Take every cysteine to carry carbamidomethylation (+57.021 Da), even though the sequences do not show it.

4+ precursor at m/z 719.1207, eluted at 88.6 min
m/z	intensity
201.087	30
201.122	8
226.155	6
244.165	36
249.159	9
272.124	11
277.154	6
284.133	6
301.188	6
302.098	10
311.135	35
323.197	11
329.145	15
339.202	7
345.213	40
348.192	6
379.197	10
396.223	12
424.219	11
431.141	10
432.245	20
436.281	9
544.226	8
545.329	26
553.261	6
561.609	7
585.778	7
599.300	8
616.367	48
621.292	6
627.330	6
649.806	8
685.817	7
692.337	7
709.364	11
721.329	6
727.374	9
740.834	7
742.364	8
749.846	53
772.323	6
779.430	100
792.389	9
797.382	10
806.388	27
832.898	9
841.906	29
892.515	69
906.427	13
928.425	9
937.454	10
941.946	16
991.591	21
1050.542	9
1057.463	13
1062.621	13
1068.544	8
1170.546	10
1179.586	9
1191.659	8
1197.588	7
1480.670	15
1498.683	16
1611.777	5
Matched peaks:
  779.430 y7
  892.515 y8
  749.846 b13(2+)
  616.367 y6
  345.213 y3
  244.165 y2
  311.135 b3-18
  201.087 b2
  841.906 b15(2+)
  806.388 b14(2+)
  545.329 y5
  991.591 y9
  432.245 y4
  1498.683 b13
  941.946 b17(2+)
  1480.670 b13-18
  329.145 b3
  906.427 b16(2+)
  1062.621 y10
  272.124 int(AEA)
  709.364 b6-18
  424.219 b4-18
  302.098 int(ADD)
  431.141 int(EADD)
  937.454 b8-18
  797.382 b14-18(2+)
  1050.542 b9-18
  727.374 b6
  249.159 int(LY-28)
  1179.586 b10-18
  832.898 b15-18(2+)
  1191.659 y11
  201.122 int(LS)
  1068.544 b9
  599.300 b10(2+)
  740.834 b13-18(2+)
  692.337 b12(2+)
  1197.588 b10
  226.155 y2-18
  348.192 int(LYA)
  553.261 b5-18
  277.154 int(LY)
  1611.777 b14
Suggested sequence: EAQIERPMLEADDIAEAVLYALSTPK, near certain
Mods: none
Monoisotopic mass: 2872.4528 Da
Precursor mass error: +0.3 ppm
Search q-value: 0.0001
Protein's organism: Psylliodes chrysocephalus

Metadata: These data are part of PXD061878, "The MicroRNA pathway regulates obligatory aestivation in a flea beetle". The material is from Psylliodes chrysocephalus. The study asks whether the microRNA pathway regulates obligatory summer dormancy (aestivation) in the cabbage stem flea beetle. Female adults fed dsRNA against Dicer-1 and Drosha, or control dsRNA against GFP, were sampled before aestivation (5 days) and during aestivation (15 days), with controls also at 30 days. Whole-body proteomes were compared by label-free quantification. Enzymatic digestion was performed using trypsin. Spectra from Q Exactive, fragmentation method HCD.